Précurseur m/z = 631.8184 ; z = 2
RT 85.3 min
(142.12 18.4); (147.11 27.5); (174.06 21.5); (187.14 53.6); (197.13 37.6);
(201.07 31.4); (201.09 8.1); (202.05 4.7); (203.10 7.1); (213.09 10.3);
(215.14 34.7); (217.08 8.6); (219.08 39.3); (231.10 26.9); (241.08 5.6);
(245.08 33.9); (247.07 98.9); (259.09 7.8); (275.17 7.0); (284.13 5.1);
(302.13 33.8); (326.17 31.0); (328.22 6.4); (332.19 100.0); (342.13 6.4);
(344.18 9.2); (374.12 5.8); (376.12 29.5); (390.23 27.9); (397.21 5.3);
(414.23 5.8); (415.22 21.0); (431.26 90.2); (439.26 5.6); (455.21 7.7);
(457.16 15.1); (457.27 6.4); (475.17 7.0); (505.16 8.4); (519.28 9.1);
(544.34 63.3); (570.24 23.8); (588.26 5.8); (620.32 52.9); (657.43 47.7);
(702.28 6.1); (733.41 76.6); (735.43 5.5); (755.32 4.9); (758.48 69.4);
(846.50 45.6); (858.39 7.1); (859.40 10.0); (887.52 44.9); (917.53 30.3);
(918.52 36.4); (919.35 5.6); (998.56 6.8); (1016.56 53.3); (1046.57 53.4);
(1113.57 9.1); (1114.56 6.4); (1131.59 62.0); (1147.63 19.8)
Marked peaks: 147.11 is y1, 275.17 is y2, 332.19 is y3, 431.26 is y4, 544.34 is y5, 657.43 is y6, 758.48 is y7, 887.52 is y8, 1016.56 is y9, 1131.59 is y10, 247.07 is b2, 376.12 is b3, 505.16 is b4, 414.23 is y4-NH3, 998.56 is y9-H2O, 1113.57 is y10-H2O, 1114.56 is y10-NH3, 219.08 is a2, 187.14 is int TL-CO, 197.13 is int TL-H2O, 203.10 is int ET-CO, 213.09 is int ET-H2O, 215.14 is int TL, 217.08 is int DE-CO, 231.10 is int ET, 241.08 is int EE-H2O, 245.08 is int DE, 259.09 is int EE, 326.17 is int ETL-H2O, 328.22 is int TLI, 344.18 is int ETL, 374.12 is int DEE
Suggested sequence: MDEETLIVGQK
Probability: 0.99
Mods: none | Molecular formula: C53H91N13O20S | Calculated mass: 1261.6224 Da | Precursor mass error: -0.1 ppm | Matched intensity: 63% | Bond coverage: 10 of 10 | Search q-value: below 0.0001 | Source protein: Cytochrome c domain-containing protein (B9G79_10820, A0A1Z3N971) | Residues: 96-106 | Precursor neutral mass: 1261.622 Da

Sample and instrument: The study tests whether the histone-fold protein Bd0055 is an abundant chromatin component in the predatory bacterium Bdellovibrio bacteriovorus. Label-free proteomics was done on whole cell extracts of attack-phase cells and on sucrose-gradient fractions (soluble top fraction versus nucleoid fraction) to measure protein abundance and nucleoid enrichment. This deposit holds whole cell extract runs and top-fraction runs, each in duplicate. The sample: organism: Bdellovibrio bacteriovorus; material: cells; extract: whole cell extract; method: Q Exactive, HCD, 120 min gradient. The proteins had been digested by trypsin. Ion dissociation was performed by HCD.